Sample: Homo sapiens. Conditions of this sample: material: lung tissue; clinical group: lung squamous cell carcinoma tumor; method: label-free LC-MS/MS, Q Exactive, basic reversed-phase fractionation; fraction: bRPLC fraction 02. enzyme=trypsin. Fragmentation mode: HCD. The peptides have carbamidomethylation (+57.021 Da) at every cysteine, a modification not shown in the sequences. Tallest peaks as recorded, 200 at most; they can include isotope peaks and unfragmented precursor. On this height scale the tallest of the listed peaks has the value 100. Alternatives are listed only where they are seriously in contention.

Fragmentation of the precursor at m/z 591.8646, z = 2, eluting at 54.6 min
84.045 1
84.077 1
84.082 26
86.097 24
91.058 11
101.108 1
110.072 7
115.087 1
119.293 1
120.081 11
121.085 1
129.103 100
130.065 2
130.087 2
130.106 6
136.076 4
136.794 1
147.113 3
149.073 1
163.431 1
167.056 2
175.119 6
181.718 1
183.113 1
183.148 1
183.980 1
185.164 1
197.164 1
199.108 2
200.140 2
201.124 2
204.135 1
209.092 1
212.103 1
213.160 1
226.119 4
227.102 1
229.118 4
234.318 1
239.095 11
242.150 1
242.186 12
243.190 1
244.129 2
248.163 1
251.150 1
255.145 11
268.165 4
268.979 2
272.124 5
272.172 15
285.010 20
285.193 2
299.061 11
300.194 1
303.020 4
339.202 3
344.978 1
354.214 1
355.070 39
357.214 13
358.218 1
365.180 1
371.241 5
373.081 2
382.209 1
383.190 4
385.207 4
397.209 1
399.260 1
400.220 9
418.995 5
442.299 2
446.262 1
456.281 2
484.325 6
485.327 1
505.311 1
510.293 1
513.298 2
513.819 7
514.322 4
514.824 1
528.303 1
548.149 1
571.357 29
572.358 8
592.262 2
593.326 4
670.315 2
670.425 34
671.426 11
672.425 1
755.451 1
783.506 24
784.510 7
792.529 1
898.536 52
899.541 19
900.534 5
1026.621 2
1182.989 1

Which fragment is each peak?
175.12 y1 +R; 272.17 y2 +P; 371.24 y3 +V; 484.33 y4 +L; 571.36 y5 +S; 670.43 y6 +V; 783.51 y7 +I; 898.54 y8 +D; 1026.62 y9 +K; 513.82 y9^2+; 285.19 b2 +(+43.01)-LK; 400.22 b3 +D; 513.30 b4 +I; 456.28 b8^2+; 255.15 y2-NH3; 354.21 y3-NH3; 505.31 y9-NH3^2+; 268.17 b2-NH3; 382.21 b3-H2O; 383.19 b3-NH3; 129.10 a1; 183.11 int. SL-H2O; 185.16 int. IV-CO; 201.12 int. SL; 213.16 int. IV; 229.12 int. DI; 244.13 int. KD; 300.19 int. IVS; 357.21 int. KDI; 399.26 int. VSLV; 84.08 imm. K-NH3; 86.10 imm. L/I; 101.11 imm. K; 130.11 a1 isotope; 358.22 int. KDI isotope; 485.33 y4 isotope; 514.32 y9^2+ isotope; 514.82 y9^2+ 2nd isotope; 572.36 y5 isotope; 671.43 y6 isotope; 672.43 y6 2nd isotope; 784.51 y7 isotope; 899.54 y8 isotope

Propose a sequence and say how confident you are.
(+43.01)-LKDIVSLVPR, probability 99%

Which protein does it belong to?
Fatty acid CoA ligase Acsl3 (ACSL3, O95573), residues 221 to 230.